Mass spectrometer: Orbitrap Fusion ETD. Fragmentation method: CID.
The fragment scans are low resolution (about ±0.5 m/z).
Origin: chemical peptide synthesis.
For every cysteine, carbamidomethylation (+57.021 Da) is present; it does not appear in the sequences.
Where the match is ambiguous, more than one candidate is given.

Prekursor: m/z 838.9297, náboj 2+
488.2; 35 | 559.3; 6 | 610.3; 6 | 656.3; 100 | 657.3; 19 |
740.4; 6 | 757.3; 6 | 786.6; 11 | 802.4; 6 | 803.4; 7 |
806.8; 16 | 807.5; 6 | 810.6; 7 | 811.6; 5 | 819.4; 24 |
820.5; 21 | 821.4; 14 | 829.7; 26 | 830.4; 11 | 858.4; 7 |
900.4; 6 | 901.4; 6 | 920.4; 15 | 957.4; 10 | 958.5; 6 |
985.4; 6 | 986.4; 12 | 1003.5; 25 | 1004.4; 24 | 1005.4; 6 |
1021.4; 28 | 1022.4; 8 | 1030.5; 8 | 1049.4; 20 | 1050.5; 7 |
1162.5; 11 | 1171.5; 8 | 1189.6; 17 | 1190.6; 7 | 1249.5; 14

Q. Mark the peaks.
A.
  488.2 y4
  559.3 y5 +A
  656.3 y6 +P
  819.4 y7 +Y
  920.4 y8 +T
  1049.4 y9 +E
  1162.5 y10 +L
  1249.5 y11 +S
  757.3 b7
  858.4 b8 +T
  1021.4 b9 +Y
  1189.6 b11 +PA
  786.6 b14++ +PRE
  802.4 y7-NH3
  610.3 b6-H2O
  740.4 b7-NH3
  1003.5 b9-H2O
  1171.5 b11-H2O
  829.7 precursor-H2O++
  657.3 y6 M+1
  1022.4 b9 M+1
  1050.5 y9 M+1
  1190.6 b11 M+1

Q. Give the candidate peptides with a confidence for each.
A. LSNLSLETYPAPRES (confidence 99%)